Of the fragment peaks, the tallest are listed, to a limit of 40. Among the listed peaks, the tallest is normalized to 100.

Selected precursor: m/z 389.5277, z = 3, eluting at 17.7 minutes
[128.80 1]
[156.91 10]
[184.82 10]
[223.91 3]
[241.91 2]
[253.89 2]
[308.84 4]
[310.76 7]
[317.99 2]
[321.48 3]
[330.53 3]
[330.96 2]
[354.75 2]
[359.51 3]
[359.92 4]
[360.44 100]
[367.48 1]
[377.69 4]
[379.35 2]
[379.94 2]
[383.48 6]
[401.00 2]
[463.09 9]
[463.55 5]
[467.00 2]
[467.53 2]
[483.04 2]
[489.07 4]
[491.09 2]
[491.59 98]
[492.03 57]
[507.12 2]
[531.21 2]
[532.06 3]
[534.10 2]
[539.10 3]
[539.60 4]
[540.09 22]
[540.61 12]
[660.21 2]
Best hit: SPGGAHQWQAK, probability 0.99
Chemical formula: C51H75N17O15
Precursor mass error: -1.4 ppm
Backbone bonds with an ion: 5 of 10
Order not fixed by the main ion series: G4-H6, W8-K11
Assignments: 156.91 [a2]; 184.82 [b2]; 223.91 [b3-H2O]; 253.89 [b6++]; 330.53 [y5++]; 360.44 [y10+++]; 383.48 [p-H2O+++]; 463.09 [y8++]; 489.07 [b6-H2O]; 491.59 [y9++]; 532.06 [y4]; 540.09 [y10++]; 660.21 [y5]

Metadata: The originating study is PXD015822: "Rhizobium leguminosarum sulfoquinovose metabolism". Origin (species): Rhizobium cf. leguminosarum. Conditions of this sample: material: whole cell lysate; treatment: sulfoquinovose. The proteins underwent trypsin digestion. Fragmentation by CID; spectra measured on LTQ Orbitrap Elite. The fragment scans are low resolution (about ±0.5 m/z).